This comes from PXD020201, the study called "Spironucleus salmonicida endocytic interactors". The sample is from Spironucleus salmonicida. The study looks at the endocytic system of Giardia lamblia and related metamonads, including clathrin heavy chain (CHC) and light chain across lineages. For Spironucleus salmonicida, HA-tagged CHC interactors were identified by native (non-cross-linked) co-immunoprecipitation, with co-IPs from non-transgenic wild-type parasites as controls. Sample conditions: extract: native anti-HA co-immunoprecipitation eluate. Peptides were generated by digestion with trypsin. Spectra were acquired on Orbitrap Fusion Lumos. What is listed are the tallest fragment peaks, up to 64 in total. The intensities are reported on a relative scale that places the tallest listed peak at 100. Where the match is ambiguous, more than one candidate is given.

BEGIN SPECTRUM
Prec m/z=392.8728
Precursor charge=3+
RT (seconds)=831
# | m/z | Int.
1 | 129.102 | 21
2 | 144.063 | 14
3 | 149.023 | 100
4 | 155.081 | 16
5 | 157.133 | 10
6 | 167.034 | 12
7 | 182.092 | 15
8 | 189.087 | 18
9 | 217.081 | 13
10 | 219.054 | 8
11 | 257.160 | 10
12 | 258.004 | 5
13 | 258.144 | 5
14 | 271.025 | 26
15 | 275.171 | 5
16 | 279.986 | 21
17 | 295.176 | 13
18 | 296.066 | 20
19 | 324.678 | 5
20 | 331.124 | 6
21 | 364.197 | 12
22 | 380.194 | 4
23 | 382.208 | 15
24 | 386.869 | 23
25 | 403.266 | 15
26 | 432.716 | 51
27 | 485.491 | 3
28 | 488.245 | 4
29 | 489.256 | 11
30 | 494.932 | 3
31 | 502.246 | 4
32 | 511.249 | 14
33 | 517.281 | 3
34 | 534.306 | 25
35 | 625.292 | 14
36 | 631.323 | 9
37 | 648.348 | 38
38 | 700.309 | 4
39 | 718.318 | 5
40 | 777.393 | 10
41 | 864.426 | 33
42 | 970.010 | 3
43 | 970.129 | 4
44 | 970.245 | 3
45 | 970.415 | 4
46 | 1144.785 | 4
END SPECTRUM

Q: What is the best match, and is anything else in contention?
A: QAISENMKQK 99%

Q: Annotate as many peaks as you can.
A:
275.171 → y2
403.266 → y3
534.306 → y4
648.348 → y5
324.678 → y5(2+)
777.393 → y6
864.426 → y7
432.716 → y7(2+)
489.256 → y8(2+)
129.102 → y1-18
257.160 → y2-18
258.144 → y2-17
517.281 → y4-17
631.323 → y5-17
380.194 → y6-18(2+)
182.092 → b2-18
295.176 → b3-18
382.208 → b4-18
511.249 → b5-18
625.292 → b6-18
386.869 → parent-18(3+)
189.087 → internal SE-28
217.081 → internal SE
331.124 → internal SEN
502.246 → internal NMKQ

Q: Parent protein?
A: Uncharacterized protein (SS50377_16046, V6LHU7), residues 228 to 237.

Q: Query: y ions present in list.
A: y2, y3, y4, y5, y6, y7 and y8.

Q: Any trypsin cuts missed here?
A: 1, located after K8.